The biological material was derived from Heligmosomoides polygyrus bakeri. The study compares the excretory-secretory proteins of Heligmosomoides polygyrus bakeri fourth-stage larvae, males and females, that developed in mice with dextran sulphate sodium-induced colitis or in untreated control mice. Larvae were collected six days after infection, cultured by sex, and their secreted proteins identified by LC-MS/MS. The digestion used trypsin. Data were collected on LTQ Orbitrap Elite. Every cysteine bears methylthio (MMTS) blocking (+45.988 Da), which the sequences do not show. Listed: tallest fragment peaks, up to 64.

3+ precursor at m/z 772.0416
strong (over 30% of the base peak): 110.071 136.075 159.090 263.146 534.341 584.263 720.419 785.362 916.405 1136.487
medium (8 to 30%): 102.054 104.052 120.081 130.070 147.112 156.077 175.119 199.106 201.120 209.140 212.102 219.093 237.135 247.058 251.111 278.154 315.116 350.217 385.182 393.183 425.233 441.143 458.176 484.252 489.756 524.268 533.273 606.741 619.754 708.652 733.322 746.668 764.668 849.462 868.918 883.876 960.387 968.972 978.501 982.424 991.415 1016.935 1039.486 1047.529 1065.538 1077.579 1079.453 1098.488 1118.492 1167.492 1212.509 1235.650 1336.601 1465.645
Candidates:
1. HVILAWEESIGYMPGHTMDK (high, 99%)
Mods: none | Elemental formula: C104H156N26O30S2 | Calculated monoisotopic mass: 2313.0922 Da | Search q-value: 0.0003 | Source protein: PGM_PMM_III domain-containing protein (HPBE_LOCUS1529, A0A183F5T6) | Position in protein: 196-215 | Protein's organism: Heligmosomoides polygyrus
Ions assigned: 147.112 [y(1)]; 393.183 [y(3)]; 785.362 [y(7)]; 916.405 [y(8)]; 1079.453 [y(9)]; 1136.487 [y(10)]; 1336.601 [y(12)]; 1465.645 [y(13)]; 733.322 [y(13)++]; 1039.486 [y(18)++]; 237.135 [b(2)]; 350.217 [b(3)]; 534.341 [b(5)]; 720.419 [b(6)]; 849.462 [b(7)]; 425.233 [b(7)++]; 978.501 [b(8)]; 489.756 [b(8)++]; 1065.538 [b(9)]; 533.273 [b(9)++]; 1235.650 [b(11)]; 1118.492 [y(10)-H2O]; 1047.529 [b(9)-H2O]; 524.268 [b(9)-H2O++]; 209.140 [a(2)]; 102.054 [imm. E]; 104.052 [imm. M]; 110.071 [imm. H]; 136.075 [imm. Y]; 159.090 [imm. W]